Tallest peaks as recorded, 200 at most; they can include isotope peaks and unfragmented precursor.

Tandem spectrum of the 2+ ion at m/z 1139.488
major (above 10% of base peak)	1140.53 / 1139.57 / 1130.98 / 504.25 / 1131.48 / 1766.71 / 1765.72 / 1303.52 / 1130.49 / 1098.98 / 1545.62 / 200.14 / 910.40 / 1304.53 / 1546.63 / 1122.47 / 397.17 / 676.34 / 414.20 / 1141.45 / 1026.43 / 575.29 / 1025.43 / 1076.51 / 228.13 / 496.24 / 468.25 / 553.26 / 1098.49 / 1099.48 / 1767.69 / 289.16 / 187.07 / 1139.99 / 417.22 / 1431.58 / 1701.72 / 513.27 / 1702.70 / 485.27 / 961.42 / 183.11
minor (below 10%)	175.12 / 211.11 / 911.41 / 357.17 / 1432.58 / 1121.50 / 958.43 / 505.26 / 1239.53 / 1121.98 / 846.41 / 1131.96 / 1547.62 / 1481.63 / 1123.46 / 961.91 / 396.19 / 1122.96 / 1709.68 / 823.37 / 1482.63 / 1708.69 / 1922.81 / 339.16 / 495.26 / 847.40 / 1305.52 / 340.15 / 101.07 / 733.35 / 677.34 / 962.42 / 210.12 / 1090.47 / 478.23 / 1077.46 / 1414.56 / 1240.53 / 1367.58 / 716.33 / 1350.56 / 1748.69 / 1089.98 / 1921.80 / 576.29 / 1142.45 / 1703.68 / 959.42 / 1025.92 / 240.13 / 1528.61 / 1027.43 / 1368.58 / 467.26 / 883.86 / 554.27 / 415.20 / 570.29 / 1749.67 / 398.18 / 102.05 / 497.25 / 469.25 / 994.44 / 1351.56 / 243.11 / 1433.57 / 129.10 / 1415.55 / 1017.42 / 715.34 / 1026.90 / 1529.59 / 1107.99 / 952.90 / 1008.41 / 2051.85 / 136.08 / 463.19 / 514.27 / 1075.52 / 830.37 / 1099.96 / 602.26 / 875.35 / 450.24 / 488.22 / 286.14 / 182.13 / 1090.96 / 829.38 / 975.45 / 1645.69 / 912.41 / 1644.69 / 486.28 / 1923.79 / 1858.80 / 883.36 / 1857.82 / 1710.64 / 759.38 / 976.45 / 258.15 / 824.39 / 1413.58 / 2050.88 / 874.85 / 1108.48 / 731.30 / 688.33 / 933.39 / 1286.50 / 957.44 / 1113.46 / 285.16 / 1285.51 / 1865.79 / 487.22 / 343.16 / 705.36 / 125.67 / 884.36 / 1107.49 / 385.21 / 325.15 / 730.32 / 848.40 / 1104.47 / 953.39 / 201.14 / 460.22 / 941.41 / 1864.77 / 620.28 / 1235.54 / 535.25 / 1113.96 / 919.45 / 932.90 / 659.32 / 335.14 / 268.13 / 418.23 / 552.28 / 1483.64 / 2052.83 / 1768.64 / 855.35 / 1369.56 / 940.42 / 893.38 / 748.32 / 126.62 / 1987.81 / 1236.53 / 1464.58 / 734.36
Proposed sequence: QVEGVGYNQYDDSM(ox)TASQNR
ID confidence: 99%
Calculated monoisotopic mass: 2276.9604 Da
Measured neutral mass: 2276.961 Da
Order not shown by the fragments: Q1-V2, Y10-D11
Matched peaks:
101.07,a(1)
102.05,immonium E
136.08,immonium Y
175.12,y(1)
187.07,int EG
200.14,a(2)
201.14,a(2) M+1
210.12,b(2)-18
211.11,b(2)-17
228.13,b(2)
243.11,int NQ
268.13,int VEG-18
286.14,int VEG
289.16,y(2)
335.14,int GYN
339.16,b(3)-18
340.15,b(3)-17
343.16,int EGVG
357.17,b(3)
385.21,int VEGV
396.19,b(4)-18
397.17,b(4)-17
398.18,b(4)-17 M+1
414.20,b(4)
415.20,b(4) M+1
417.22,y(3)
418.23,y(3) M+1
463.19,int GYNQ
485.27,a(5)
486.28,a(5) M+1
487.22,y(4)-17
495.26,b(5)-18
496.24,b(5)-17
497.25,b(5)-17 M+1
504.25,y(4)
505.26,y(4) M+1
513.27,b(5)
514.27,b(5) M+1
552.28,b(6)-18
553.26,b(6)-17
554.27,b(6)-17 M+1
570.29,b(6)
575.29,y(5)
576.29,y(5) M+1
659.32,y(6)-17
676.34,y(6)
677.34,y(6) M+1
705.36,a(7)
715.34,b(7)-18
716.33,b(7)-17
733.35,b(7)
734.36,b(7) M+1
759.38,y(7)-64
823.37,y(7)
829.38,b(8)-18
830.37,b(8)-17
846.41,y(8)-64
847.40,b(8)
874.85,y(15)-17(2+)
875.35,y(15)-17(2+) M+1
883.36,y(15)(2+)
883.86,y(15)(2+) M+1
884.36,y(15)(2+) M+2
893.38,y(8)-17
910.40,y(8)
911.41,y(8) M+1
912.41,y(8) M+2
932.90,y(16)(2+)
952.90,y(17)-17(2+)
953.39,y(17)-17(2+) M+1
957.44,b(9)-18
958.43,b(9)-17
959.42,b(9)-17 M+1
975.45,b(9)
1008.41,y(9)-17
1025.43,y(9)
1025.92,y(18)(2+)
1026.43,y(9) M+1
1027.43,y(9) M+2
1107.49,prec-64(2+)
1107.99,prec-64(2+) M+1
1108.48,prec-64(2+) M+2
1121.50,b(10)-17
1235.54,b(11)-18
1239.53,y(11)-64
1240.53,y(11)-64 M+1
1285.51,y(11)-18
1286.50,y(11)-17
1303.52,y(11)
1304.53,y(11) M+1
1305.52,y(11) M+2
1350.56,b(12)-18
1351.56,b(12)-18 M+1
1367.58,y(12)-64
1368.58,y(12)-64 M+1
1413.58,y(12)-18
1414.56,y(12)-17
1431.58,y(12)
1432.58,y(12) M+1
1481.63,y(13)-64
1482.63,y(13)-64 M+1
1483.64,y(13)-64 M+2
1545.62,y(13)
1546.63,y(13) M+1
1547.62,y(13) M+2
1644.69,y(14)-64
1645.69,y(14)-64 M+1
1703.68,b(15)
1708.69,y(14)
1709.68,y(14) M+1
1748.69,y(15)-17
1765.72,y(15)
1864.77,y(16)
1865.79,y(16) M+1
1921.80,y(17)
1922.81,y(17) M+1
1923.79,y(17) M+2

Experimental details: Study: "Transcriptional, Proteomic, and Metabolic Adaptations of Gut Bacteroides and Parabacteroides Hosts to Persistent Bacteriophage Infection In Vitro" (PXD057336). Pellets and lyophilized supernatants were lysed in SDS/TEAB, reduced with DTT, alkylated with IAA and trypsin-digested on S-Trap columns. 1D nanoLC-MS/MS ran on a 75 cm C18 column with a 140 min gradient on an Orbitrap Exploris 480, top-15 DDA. Proteins were proteolysed with trypsin. Measured on Orbitrap Exploris 480 (HCD).